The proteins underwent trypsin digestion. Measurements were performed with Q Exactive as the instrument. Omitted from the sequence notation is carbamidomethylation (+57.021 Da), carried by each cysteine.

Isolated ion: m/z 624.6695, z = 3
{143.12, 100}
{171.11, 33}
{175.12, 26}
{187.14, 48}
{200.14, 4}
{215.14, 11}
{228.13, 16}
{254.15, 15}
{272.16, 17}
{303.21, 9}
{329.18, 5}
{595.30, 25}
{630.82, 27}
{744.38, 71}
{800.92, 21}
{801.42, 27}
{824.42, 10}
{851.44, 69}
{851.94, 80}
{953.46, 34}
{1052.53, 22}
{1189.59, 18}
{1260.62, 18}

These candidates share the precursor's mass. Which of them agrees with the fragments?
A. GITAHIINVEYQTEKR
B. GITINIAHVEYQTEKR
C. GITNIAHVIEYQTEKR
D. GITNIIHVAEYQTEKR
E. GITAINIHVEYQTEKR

GITINIAHVEYQTEKR, candidate B.

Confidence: almost certain, 99%
Ions assigned:
a2 143.12
b2 171.11
y1 175.12
int. IT-CO 187.14
int. IN-CO 200.14
int. IT 215.14
int. IN 228.13
b3-H2O 254.15
b3 272.16
y2 303.21
int. TIN 329.18
y9++ 595.30
y10++ 630.82
y12++ 744.38
y13++ 800.92
y13++ M+1 801.42
y6 824.42
y14++ 851.44
y14++ M+1 851.94
y7 953.46
y8 1052.53
y9 1189.59
y10 1260.62